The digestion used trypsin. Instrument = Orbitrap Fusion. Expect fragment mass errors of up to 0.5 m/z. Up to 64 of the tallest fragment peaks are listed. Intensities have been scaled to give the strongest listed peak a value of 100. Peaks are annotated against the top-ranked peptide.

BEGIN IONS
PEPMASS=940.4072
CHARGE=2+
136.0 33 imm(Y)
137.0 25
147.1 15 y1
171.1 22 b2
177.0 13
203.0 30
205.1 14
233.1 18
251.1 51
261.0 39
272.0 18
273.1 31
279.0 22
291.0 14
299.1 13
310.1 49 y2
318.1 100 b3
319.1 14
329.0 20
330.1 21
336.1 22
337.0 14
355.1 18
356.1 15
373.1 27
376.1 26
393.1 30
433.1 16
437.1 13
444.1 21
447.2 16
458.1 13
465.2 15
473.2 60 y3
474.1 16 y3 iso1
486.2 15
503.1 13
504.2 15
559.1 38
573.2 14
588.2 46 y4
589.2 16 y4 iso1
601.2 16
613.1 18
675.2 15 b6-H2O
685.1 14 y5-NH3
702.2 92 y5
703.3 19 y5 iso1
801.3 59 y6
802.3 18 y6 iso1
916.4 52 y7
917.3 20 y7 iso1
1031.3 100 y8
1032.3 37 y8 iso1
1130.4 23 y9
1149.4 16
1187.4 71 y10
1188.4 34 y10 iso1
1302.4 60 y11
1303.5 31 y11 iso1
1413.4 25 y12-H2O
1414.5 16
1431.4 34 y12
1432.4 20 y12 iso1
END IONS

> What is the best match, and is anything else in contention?
IGFMEDGVDDVNDYYK
Reliability: secure